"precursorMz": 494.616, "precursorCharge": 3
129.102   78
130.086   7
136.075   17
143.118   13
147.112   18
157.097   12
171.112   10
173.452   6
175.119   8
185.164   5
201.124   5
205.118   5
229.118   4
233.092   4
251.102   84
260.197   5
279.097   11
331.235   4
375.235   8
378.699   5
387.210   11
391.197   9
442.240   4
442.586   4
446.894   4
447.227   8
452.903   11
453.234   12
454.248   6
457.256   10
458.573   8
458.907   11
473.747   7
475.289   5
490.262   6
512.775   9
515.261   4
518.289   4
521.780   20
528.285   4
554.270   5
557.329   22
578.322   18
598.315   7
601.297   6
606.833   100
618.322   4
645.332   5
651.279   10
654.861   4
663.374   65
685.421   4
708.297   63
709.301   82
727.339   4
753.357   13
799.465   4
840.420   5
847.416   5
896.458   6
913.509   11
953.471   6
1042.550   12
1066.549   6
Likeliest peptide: GVIGIENNKPEAIK (0.99)
Elemental formula: C65H112N18O21
Monoisotopic mass: 1480.8249 Da
Intensity explained: 48%
Backbone bonds with an ion: 11 of 13
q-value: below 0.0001
Precursor neutral mass: 1480.826 Da
Ions assigned: 147.112 y1 | 260.197 y2 | 331.235 y3 | 557.329 y5 | 685.421 y6 | 799.465 y7 | 913.509 y8 | 457.256 y8 2+ | 1042.550 y9 | 521.780 y9 2+ | 578.322 y10 2+ | 606.833 y11 2+ | 663.374 y12 2+ | 442.586 y12 3+ | 157.097 b2 | 130.086 y1-NH3 | 512.775 y9-H2O 2+ | 598.315 y11-NH3 2+ | 654.861 y12-NH3 2+ | 454.248 b9-H2O 2+ | 129.102 a2 | 143.118 internal-IG-CO | 171.112 internal-IG

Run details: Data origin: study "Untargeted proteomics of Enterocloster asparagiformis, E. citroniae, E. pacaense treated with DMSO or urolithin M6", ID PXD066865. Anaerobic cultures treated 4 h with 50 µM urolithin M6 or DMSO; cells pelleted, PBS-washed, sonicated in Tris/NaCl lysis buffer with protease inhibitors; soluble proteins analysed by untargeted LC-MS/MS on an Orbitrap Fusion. Conditions of this sample: material: cell lysate; treatment: vehicle (DMSO); time: 4 h. For digestion, trypsin was used. Acquisition instrument: Orbitrap Fusion.